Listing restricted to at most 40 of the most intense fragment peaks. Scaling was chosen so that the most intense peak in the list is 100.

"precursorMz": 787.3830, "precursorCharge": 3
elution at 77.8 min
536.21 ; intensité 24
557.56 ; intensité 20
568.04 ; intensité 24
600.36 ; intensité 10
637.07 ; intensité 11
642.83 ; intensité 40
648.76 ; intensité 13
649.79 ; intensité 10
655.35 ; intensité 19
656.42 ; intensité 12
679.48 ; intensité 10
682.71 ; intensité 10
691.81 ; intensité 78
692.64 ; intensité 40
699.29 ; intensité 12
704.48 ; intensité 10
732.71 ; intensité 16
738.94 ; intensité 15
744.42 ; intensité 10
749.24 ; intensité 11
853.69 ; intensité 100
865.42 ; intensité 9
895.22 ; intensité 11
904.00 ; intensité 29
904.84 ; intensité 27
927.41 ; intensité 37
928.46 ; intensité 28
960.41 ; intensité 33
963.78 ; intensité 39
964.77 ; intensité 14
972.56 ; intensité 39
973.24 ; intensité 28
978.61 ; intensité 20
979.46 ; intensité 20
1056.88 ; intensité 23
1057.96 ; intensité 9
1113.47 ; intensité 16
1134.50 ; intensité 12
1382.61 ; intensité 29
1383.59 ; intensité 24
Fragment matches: 536.21 = b4-H2O | 648.76 = y17 3+ | 655.35 = b5 | 691.81 = y12 2+ | 853.69 = y15 2+ | 865.42 = b7 | 927.41 = y7 | 928.46 = y7 isotope | 960.41 = b8-H2O | 972.56 = y17 2+ | 978.61 = b8 | 1056.88 = b18 2+ | 1113.47 = y9 | 1382.61 = y12 | 1383.59 = y12 isotope
Suggested sequence: [+42.0106]-MDKHTPLLPGDSVFSRC[+57.0215]KTE, probability 0.90
PTMs: acetylation on the N-terminus and carbamidomethylation on C17; Calculated mass: 2359.1301 Da; Error: -1.2 ppm; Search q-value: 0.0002; Neutral mass: 2359.127 Da; Stretches of unproven order: M1-K3, H4-T5, P6-L7, P9-D11, S12-V13, F14-K18, T19-E20

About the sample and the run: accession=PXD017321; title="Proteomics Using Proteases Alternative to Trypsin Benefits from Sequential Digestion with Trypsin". The biological source of the sample is Schizosaccharomyces pombe OY26. Sample details: strain: oy26; material: whole cell lysate; extract: in-gel digest with GluC. The proteins had been digested by Glu-C. MS2 spectra: CID, acquired on LTQ Orbitrap Elite. Low-resolution MS/MS; allow 0.5 m/z on fragment masses.